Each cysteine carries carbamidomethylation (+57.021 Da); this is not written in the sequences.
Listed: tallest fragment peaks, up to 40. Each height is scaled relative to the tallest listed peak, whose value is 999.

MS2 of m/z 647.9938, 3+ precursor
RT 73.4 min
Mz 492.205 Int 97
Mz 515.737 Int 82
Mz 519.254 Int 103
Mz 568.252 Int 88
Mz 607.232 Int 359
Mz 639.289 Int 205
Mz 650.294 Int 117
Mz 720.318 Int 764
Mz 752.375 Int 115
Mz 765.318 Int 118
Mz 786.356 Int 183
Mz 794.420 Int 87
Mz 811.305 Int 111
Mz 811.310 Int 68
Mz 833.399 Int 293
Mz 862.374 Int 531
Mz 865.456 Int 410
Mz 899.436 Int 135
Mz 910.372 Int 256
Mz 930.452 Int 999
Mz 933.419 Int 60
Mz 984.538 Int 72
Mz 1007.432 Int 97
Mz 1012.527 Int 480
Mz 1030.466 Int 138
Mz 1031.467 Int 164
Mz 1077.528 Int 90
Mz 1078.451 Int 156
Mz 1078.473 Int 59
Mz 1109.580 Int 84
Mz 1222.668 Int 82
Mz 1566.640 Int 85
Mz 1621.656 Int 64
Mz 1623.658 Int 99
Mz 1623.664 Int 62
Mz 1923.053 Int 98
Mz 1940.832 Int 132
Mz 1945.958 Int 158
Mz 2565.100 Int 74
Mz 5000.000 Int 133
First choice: IIPHGEFAFPIIDDSDR, strong
Calculated monoisotopic mass: 1940.9632 Da | Precursor error: -1.9 ppm | Matched intensity: 54% | Observed mass: 1940.960 Da | Residues whose order the peaks leave open: I1-F7, D14-R17
Identified fragments: [(492.205, "y4"), (568.252, "int(PHGEF)"), (607.232, "y5"), (639.289, "int(PHGEFA)"), (720.318, "y6"), (794.420, "b7"), (833.399, "y7"), (865.456, "b8"), (930.452, "y8"), (1012.527, "b9"), (1077.528, "y9"), (1109.580, "b10"), (1222.668, "b11")]

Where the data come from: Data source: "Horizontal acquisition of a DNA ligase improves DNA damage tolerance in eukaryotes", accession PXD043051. The sample under study is from Adineta vaga. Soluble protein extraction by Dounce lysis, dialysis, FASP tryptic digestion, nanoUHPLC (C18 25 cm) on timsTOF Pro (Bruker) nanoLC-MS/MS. Recorded for this sample: material: whole animal soluble protein extract. Proteolysis: trypsin. Source instrument: timsTOF Pro.